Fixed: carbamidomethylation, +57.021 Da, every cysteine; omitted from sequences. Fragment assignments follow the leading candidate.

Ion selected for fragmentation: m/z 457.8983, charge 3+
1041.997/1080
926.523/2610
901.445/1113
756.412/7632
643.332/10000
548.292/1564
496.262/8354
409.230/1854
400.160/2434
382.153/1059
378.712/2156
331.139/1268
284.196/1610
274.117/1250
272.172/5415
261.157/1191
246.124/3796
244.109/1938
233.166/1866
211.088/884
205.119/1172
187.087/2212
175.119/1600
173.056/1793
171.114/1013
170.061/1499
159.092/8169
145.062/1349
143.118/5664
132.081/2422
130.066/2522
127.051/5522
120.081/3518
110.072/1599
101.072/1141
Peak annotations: {"175.119": "y1", "272.172": "y2", "409.230": "y3", "205.119": "y3^2", "496.262": "y4", "643.332": "y5", "756.412": "y6", "378.712": "y6^2", "926.523": "y8", "173.056": "b2", "548.292": "y9-17^2", "145.062": "a2", "143.118": "int. GI-28", "171.114": "int. GI", "233.166": "int. LF-28", "244.109": "int. WG", "246.124": "int. SW-28", "261.157": "int. LF", "274.117": "int. SW", "284.196": "int. GIL", "331.139": "int. SWG", "110.072": "immonium H", "120.081": "immonium F", "159.092": "immonium W"}
Candidates:
1) GDSWGILFSHPR (almost certain, 99%)
Modifications: none; Calculated monoisotopic mass: 1370.6731 Da; Backbone bonds with an ion: 8 of 11; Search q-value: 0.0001; Source protein: Peroxiredoxin-6 (PRDX6, P30041); Position in protein: 30-41; Protein's organism: Homo sapiens; Measured neutral mass: 1370.673 Da; Specificity: one end was not made by the enzyme; Stretches of unproven order: G1-D2, S3-W4, G5-I6

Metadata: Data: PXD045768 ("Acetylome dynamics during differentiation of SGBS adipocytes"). Taxon: Homo sapiens. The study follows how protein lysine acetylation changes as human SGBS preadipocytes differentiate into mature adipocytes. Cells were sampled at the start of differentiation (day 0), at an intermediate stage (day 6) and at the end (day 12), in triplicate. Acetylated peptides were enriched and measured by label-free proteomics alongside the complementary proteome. Recorded for this sample: strain: SGBS; material: differentiating adipocytes (cells); treatment: adipogenic differentiation; extract: acetyl-lysine immunoaffinity enriched peptides. The sample was digested using trypsin. Data were collected on Q Exactive HF.